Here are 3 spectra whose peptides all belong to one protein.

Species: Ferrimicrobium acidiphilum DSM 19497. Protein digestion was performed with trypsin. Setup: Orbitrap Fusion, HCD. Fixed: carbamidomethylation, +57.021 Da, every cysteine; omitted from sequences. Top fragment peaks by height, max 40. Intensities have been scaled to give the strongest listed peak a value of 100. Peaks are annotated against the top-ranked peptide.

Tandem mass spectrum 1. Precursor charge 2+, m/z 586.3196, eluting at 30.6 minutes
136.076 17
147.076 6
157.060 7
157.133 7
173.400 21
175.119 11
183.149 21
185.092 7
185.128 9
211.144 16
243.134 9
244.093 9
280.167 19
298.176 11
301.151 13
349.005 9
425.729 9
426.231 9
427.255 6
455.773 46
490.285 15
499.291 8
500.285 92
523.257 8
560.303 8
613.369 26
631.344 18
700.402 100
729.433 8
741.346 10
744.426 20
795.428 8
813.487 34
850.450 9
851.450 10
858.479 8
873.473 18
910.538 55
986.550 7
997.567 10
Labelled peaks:
147.076  a2
157.060  b2-18
175.119  y1
183.149  internal PL-28
185.092  internal SP
211.144  internal PL
244.093  b3-18
280.167  internal SPL-18
298.176  internal SPL
455.773  y8(2+)
490.285  y9-18(2+)
499.291  y9(2+)
500.285  y4
613.369  y5
700.402  y6
813.487  y7
910.538  y8
997.567  y9
First choice: SSSPLSIPIDR, very high

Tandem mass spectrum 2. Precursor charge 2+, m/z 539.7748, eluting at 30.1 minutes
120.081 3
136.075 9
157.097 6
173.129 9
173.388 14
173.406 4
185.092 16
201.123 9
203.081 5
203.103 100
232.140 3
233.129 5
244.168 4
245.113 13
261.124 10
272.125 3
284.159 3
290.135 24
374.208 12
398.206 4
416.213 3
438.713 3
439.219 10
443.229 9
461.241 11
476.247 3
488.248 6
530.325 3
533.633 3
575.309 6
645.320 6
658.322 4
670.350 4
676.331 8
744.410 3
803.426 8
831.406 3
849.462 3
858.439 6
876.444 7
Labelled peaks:
136.075  immonium Y
173.129  a2
185.092  y2-18
201.123  b2
203.103  y2
233.129  internal PY-28
261.124  internal PY
272.125  y3-18
284.159  b3-18
290.135  y3
374.208  internal PYL
398.206  b4-18
416.213  b4
461.241  internal PYLS
488.248  internal NPYL
645.320  y6-18
658.322  b6-18
676.331  b6
858.439  b8-18
876.444  b8
First choice: LSTNPYLSPS, very high

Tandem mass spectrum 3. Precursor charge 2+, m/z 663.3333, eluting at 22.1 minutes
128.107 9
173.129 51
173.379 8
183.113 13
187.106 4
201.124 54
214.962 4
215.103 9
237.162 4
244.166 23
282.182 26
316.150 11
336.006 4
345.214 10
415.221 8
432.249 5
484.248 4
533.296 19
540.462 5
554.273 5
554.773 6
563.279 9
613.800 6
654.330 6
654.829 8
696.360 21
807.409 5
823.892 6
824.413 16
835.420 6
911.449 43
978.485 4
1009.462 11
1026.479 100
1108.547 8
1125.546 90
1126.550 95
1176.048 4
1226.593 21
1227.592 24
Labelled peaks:
173.129  a2
183.113  b2-18
187.106  internal VD-28
201.124  b2
215.103  internal VD
244.166  y2
282.182  b3-18
316.150  internal TVD
345.214  y3
415.221  b4
432.249  y4
484.248  b5-18
533.296  y5
554.273  y10-18(2+)
554.773  y10-18(2+)+i
563.279  y10(2+)
613.800  y11(2+)
654.330  parent-18(2+)
654.829  parent-17(2+)
696.360  y6
824.413  y7
911.449  y8
1009.462  y9-17
1026.479  y9
1125.546  y10
1126.550  y10+i
1226.593  y11
1227.592  y11+i
First choice: VTVDSQYTSTPK, very high

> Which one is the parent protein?
DUF8094 domain-containing protein (FEAC_28360, A0A0D8FQL1).

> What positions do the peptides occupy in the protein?
VTVDSQYTSTPK (142-153), SSSPLSIPIDR (204-214), LSTNPYLSPS (253-262).

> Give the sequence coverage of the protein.
Residue count: 33 covered of 378 total (9%).